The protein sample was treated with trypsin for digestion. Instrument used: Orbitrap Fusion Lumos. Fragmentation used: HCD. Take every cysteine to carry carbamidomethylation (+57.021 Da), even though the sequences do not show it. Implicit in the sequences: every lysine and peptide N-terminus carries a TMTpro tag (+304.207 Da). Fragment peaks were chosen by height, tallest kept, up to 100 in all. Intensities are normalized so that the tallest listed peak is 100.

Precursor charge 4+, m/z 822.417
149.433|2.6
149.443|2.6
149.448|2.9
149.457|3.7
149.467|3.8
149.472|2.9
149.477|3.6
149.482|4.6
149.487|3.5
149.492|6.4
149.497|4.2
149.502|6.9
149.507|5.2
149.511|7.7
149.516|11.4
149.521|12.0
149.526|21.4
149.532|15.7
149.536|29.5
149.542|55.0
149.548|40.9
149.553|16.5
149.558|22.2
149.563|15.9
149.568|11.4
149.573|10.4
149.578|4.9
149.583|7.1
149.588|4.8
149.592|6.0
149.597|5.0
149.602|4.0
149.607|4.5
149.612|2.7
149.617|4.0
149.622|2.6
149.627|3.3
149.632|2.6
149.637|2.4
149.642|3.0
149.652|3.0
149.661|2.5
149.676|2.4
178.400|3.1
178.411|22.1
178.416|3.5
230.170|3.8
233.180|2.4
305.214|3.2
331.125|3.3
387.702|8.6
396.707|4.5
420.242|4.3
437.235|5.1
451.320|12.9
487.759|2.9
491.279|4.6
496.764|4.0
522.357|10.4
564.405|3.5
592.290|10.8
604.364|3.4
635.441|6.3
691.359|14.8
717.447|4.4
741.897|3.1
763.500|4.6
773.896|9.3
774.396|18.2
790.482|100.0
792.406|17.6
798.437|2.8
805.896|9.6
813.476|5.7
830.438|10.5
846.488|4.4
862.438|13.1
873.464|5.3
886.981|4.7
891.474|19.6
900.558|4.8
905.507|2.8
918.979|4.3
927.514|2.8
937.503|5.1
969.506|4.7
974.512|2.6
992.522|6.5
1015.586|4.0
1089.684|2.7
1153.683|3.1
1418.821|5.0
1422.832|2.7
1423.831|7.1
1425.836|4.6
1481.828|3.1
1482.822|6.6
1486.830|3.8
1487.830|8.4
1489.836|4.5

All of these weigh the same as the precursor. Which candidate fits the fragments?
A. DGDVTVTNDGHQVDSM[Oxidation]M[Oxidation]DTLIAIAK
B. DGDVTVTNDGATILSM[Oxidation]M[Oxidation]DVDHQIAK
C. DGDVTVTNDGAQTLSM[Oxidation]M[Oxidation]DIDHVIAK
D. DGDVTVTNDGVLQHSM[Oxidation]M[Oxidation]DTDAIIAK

B, sequence DGDVTVTNDGATILSM[Oxidation]M[Oxidation]DVDHQIAK. The b and y ion matches total 9 for A, 16 for B, 10 for C and 9 for D.

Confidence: firm
Labelled peaks:
451.320,y1
522.357,y2
635.441,y3
763.500,y4
900.558,y5
1015.586,y6
805.896,y11(2+)
862.438,y12(2+)
918.979,y13(2+)
969.506,y14(2+)
420.242,b1
592.290,b3
691.359,b4
792.406,b5
891.474,b6
992.522,b7
773.896,y11-CH4SO(2+)
830.438,y12-CH4SO(2+)
886.981,y13-CH4SO(2+)
937.503,y14-CH4SO(2+)
774.396,b5-H2O
873.464,b6-H2O
974.512,b7-H2O
331.125,internal TND
305.214,cleaved tag